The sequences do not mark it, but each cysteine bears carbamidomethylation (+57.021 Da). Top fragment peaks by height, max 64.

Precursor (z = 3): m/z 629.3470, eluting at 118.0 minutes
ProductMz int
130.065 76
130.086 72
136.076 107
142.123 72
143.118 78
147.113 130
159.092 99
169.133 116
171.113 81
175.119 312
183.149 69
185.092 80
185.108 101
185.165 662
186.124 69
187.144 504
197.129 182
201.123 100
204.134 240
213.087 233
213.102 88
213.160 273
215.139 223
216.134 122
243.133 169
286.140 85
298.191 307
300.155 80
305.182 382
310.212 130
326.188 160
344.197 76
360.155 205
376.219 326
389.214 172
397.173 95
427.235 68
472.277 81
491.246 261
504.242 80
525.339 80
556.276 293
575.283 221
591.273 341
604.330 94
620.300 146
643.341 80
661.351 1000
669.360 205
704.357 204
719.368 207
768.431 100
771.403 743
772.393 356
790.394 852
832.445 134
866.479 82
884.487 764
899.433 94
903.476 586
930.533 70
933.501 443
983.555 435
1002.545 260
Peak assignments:
147.113 y1
204.134 y2
305.182 y3
376.219 y4
491.246 y5
604.330 y6
661.351 y7
790.394 y8
903.476 y9
1002.545 y10
216.134 b2
575.283 b5
771.403 b7
884.487 b8
983.555 b9
130.086 y1-NH3
186.124 y2-H2O
643.341 y7-H2O
866.479 b8-H2O
143.118 internal GL-CO
169.133 internal PV-CO
171.113 internal GL
185.092 internal PD-CO
185.165 internal VI-CO
197.129 internal PV
213.087 internal PD
213.160 internal VI
215.139 internal IE-CO
243.133 internal IE
286.140 internal GLD
300.155 internal IEG
310.212 internal PVI
344.197 internal FPV
360.155 internal PDF
556.276 internal PDFPV
669.360 internal PDFPVI
Candidates:
- SKPDFPVIVIEGLDATGK	secure
PTMs: none | Molecular formula: C86H140N20O27 | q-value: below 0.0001 | Protein: UMP-CMP kinase 2, mitochondrial (cmpk2, A0A8C4NXA0) | Position in protein: 219-236 | Observed mass: 1885.019 Da | Order not fixed by the main ion series: S1-K2, P3-F5, P6-V7

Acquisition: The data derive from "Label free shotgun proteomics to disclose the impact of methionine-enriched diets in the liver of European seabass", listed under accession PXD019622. Organism of origin: Dicentrarchus labrax. Sample conditions: material: liver; time: 85 days of feeding. Cleavage enzyme: trypsin. Measured on Q Exactive.